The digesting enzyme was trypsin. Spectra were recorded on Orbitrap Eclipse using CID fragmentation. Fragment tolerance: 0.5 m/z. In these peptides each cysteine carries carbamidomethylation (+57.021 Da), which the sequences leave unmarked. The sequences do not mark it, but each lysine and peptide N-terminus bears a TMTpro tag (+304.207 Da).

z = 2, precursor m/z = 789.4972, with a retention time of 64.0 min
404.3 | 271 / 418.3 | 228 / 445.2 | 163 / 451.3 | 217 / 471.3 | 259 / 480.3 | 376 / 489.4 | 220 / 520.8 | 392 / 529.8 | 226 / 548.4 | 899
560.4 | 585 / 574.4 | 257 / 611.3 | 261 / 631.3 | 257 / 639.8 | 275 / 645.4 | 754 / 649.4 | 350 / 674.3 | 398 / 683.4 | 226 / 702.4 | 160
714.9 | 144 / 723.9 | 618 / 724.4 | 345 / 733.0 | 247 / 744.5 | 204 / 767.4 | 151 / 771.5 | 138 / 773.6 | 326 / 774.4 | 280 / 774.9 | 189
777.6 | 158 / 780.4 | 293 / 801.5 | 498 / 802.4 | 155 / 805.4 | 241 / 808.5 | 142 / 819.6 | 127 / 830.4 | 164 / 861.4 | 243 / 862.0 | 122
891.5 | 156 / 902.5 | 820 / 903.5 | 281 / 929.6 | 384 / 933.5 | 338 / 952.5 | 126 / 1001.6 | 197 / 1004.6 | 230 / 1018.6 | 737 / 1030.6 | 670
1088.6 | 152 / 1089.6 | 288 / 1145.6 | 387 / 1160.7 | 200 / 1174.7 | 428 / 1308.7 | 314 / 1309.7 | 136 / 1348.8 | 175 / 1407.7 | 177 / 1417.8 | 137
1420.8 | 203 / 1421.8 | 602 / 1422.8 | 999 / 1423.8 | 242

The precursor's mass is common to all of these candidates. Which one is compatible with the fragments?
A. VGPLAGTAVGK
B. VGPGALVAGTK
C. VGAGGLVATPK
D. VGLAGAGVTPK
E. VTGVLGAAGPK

Choose D, VGLAGAGVTPK.

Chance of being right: 99%
Ion assignments: 451.3 [y1 +K] | 548.4 [y2 +P] | 649.4 [y3 +T] | 805.4 [y5 +GV] | 933.5 [y7 +GA] | 1004.6 [y8 +A] | 1174.7 [y10 +GL] | 404.3 [b1 +V] | 574.4 [b3 +GL] | 645.4 [b4 +A] | 702.4 [b5 +G] | 773.6 [b6 +A] | 830.4 [b7 +G] | 929.6 [b8 +V] | 1030.6 [b9 +T] | 780.4 [parent-H2O^2]